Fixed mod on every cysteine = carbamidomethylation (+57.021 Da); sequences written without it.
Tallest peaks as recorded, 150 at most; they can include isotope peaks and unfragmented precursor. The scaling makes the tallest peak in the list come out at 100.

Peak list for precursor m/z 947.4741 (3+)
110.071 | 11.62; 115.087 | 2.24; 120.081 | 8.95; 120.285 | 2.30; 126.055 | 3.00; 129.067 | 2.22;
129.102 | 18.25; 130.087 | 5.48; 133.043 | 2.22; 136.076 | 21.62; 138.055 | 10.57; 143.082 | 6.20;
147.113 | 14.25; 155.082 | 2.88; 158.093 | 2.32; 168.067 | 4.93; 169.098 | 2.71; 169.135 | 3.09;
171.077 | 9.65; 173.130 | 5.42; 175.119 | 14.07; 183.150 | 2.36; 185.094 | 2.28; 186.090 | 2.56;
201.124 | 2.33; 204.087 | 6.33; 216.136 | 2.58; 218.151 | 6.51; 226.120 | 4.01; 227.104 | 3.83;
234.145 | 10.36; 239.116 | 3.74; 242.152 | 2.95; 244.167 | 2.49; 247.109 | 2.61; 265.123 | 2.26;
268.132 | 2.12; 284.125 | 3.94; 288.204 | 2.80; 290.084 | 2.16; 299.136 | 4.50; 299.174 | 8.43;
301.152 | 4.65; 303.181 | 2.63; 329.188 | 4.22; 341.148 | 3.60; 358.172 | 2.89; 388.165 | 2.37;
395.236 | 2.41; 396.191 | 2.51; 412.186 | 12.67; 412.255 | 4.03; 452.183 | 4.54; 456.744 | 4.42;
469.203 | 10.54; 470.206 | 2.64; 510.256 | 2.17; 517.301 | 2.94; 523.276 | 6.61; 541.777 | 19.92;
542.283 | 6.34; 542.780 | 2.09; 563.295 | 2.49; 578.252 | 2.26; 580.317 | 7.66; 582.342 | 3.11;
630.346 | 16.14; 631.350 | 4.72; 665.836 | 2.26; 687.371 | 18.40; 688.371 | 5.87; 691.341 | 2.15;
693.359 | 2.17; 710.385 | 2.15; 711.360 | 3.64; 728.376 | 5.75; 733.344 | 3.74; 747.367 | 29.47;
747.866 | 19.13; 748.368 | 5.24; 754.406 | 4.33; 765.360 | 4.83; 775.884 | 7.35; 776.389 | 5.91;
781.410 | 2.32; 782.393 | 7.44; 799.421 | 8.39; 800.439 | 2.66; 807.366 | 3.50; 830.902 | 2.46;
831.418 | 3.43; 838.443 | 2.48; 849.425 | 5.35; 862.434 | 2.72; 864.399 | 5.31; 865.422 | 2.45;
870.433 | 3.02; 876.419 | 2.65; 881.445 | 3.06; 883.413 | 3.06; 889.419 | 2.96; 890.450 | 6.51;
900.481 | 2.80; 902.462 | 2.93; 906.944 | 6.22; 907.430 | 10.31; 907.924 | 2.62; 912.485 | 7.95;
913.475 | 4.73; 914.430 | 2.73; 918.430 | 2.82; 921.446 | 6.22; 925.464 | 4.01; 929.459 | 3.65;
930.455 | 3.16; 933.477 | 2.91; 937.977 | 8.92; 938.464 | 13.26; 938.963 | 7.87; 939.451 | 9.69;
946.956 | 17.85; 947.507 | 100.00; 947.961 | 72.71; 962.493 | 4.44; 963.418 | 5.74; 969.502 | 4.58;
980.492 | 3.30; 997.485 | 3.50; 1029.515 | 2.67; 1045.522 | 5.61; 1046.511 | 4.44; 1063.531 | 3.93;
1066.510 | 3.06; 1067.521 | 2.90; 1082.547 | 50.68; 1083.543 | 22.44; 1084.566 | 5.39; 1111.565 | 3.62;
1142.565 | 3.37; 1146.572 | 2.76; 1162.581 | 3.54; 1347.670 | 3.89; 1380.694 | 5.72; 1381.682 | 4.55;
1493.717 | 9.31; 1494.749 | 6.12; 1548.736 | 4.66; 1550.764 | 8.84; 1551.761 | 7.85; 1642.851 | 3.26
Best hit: QGLLQGMAYTVQGP[Oxidation]P[Oxidation]GQP[Oxidation]GPQGP[Oxidation]P[Oxidation]GISK
Confidence: uncertain, 40%
Precursor neutral mass: 2839.400 Da
Peaks accounted for:
  1082.547 y11
  747.367 y15^2
  1083.543 y11 13C
  136.076 Y immonium
  541.777 y11^2
  747.866 y15^2 13C
  687.371 y7
  129.102 y1-18
  630.346 y6
  147.113 y1
  412.186 int(QGP[Oxidation]P[Oxidation])
  469.203 int(P[Oxidation]GQP[Oxidation]G)
  234.145 y2
  171.077 int(GP[Oxidation])
  1493.717 y15
  1550.764 y16
  299.174 b3
  799.421 b8
  912.485 y9
  1551.761 y16 13C
  580.317 b6-17
  782.393 b8-17
  775.884 y16^2
  542.283 y11^2 13C
  143.082 int(GP[Oxidation]-28)
  776.389 y16^2 13C
  688.371 y7 13C
  728.376 b7
  1380.694 y14
  1045.522 b10-18
  130.087 y1-17
  173.130 int(TV-28)
  748.368 y15^2 13C2
  631.350 y6 13C
  969.502 y10
  299.136 int(QGP[Oxidation])
  1046.511 b10-17
  962.493 b9
  456.744 y9^2
  412.255 b4
  226.120 int(PQ)
  284.125 int(GP[Oxidation]P[Oxidation])
  1063.531 b10
  1347.670 b13
  227.104 int(P[Oxidation]P[Oxidation])
  711.360 b7-17
  341.148 int(GP[Oxidation]P[Oxidation]G)
  1162.581 b11
  242.152 int(LQ)
  517.301 y5
  155.082 int(GP)
  470.206 int(P[Oxidation]GQP[Oxidation]G) 13C
  216.136 y2-18
  186.090 b2
  396.191 int(QP[Oxidation]GP)
  830.902 y17-18^2
  395.236 b4-17
  388.165 int(QGMA)
  201.124 int(TV)
  781.410 b8-18
  158.093 a2
  268.132 int(P[Oxidation]GP)
  542.780 y11^2 13C2

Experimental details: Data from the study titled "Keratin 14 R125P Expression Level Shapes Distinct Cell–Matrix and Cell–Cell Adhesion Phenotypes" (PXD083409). The sample comes from Homo sapiens. Sample details: material: integrin adhesion complexes from keratinocytes; time: 72 h culture; extract: DTBP-crosslinked integrin adhesion complex isolation, in-gel trypsin digestion. Digestion of the proteins employed trypsin. Analysis was carried out on Q Exactive HF.